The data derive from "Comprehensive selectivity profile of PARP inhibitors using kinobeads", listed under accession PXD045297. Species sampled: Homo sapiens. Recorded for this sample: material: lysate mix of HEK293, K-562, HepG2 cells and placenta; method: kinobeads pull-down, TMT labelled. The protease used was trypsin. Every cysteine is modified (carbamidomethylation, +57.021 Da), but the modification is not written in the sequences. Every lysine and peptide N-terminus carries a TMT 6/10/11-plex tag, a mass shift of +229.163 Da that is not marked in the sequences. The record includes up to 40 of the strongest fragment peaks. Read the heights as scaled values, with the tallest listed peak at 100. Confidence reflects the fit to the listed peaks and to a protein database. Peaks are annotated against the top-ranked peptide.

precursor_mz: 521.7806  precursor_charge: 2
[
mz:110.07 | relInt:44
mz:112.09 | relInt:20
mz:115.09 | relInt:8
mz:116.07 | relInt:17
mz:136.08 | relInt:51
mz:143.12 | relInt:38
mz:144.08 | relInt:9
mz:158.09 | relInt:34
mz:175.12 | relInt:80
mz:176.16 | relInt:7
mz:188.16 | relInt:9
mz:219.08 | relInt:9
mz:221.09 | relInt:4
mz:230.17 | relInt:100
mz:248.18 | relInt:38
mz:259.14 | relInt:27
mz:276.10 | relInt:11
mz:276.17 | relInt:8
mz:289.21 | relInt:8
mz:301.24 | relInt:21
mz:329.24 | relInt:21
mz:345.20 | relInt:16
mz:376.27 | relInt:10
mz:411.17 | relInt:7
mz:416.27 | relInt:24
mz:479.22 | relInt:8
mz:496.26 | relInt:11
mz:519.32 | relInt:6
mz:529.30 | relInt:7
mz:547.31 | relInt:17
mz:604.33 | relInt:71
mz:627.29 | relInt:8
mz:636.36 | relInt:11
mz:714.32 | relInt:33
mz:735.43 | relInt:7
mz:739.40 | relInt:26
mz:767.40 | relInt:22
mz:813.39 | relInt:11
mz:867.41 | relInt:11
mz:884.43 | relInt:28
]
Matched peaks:
175.12 → y1 +R
276.17 → y2 +T
496.26 → y4 +GY
627.29 → y5 +M
714.32 → y6 +S
329.24 → b1 +V
416.27 → b2 +S
547.31 → b3 +M
604.33 → b4 +G
767.40 → b5 +Y
158.09 → y1-NH3
259.14 → y2-NH3
479.22 → y4-NH3
529.30 → b3-H2O
301.24 → a1
519.32 → a3
739.40 → a5
219.08 → int(SM)
221.09 → int(GY)
276.10 → int(SMG)
112.09 → imm R-NH3
136.08 → imm Y
230.17 → whole tag
Proposed peptide: VSMGYTR (very high)
PTMs: only the fixed ones
Molecular formula: C42[13C]4H76N11[15N]O13S
Calculated monoisotopic mass: 1041.5480 Da
Precursor error: -1.3 ppm
Share of listed intensity explained: 69%
Bonds covered: 6 of 6
Source protein: Serine/threonine-protein kinase MARK2 (MARK2, Q7KZI7)
Neutral mass: 1041.547 Da